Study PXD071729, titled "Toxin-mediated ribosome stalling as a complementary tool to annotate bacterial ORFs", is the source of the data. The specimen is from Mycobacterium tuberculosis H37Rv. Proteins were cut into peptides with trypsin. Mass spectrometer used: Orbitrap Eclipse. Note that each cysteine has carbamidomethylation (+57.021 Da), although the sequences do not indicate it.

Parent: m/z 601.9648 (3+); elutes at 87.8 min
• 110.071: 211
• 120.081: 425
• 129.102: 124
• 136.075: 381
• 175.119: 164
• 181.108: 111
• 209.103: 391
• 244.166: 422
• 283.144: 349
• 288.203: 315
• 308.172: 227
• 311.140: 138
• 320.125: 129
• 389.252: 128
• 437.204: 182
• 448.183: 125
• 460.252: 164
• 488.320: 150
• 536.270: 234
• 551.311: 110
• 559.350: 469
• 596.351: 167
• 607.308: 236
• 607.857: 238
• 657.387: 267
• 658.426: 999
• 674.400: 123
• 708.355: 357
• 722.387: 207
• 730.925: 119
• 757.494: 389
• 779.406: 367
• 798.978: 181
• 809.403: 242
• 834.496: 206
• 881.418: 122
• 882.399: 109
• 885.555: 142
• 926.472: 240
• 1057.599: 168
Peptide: YFVDKNDLTTAVMMR
Match confidence: high, 99%
Mods: none
Chemical formula: C79H126N20O24S2
Theoretical neutral mass: 1802.8695 Da
Matched intensity: 29%
Backbone bonds with an ion: 8 of 14
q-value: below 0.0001
Neutral mass: 1802.873 Da
Fragment matches:
120.081	imm(F)
136.075	imm(Y)
175.119	y1
283.144	a2
311.140	b2
437.204	y3
536.270	y4
607.308	y5
708.355	y6
809.403	y7
882.399	b7
Probable second peptide in the scan: FGDQVVAVLTR, charge 2, m/z 602.84; its peaks: b3 320.125, y3 389.252, b4 448.183, y4 488.320, y6 658.426, y7 757.494, y8 885.555, y10 1057.599